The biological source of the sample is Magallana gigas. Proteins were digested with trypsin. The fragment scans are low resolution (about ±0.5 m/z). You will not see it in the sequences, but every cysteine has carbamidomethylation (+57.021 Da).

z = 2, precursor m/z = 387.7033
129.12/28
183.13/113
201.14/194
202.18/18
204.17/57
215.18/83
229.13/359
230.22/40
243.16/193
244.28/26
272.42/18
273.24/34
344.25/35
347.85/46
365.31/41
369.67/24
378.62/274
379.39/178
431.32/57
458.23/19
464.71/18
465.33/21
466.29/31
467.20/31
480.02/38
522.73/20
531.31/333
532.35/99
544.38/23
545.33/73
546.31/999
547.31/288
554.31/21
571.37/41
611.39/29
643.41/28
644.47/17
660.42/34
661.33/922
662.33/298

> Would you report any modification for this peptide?
No, none.

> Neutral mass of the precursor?
773.392 Da = 2 × (m/z − 1.00728).

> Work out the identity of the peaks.
204.17 is y(2), 431.32 is y(4), 546.31 is y(5), 661.33 is y(6), 229.13 is b(2), 344.25 is b(3), 458.23 is b(4), 571.37 is b(5), 129.12 is y(1)-H2O, 643.41 is y(6)-H2O, 554.31 is b(5)-NH3, 611.39 is b(6)-NH3, 201.14 is a(2), 378.62 is precursor-H2O++, 547.31 is y(5) M+1, 662.33 is y(6) M+1

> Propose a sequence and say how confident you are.
IDDNLGK (confidence 99%)

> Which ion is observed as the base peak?
It is y(5) at m/z 546.31: the last 5 residues (DNLGK), charge 1+.

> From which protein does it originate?
Succinate dehydrogenase [ubiquinone] iron-sulfur subunit, mitochondrial (A0A8W8KI85), residues 116 to 122; the same sequence is also encoded elsewhere (other genes: 7).

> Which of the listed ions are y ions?
y2, y4, y5 and y6.

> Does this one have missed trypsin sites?
No missed cleavages.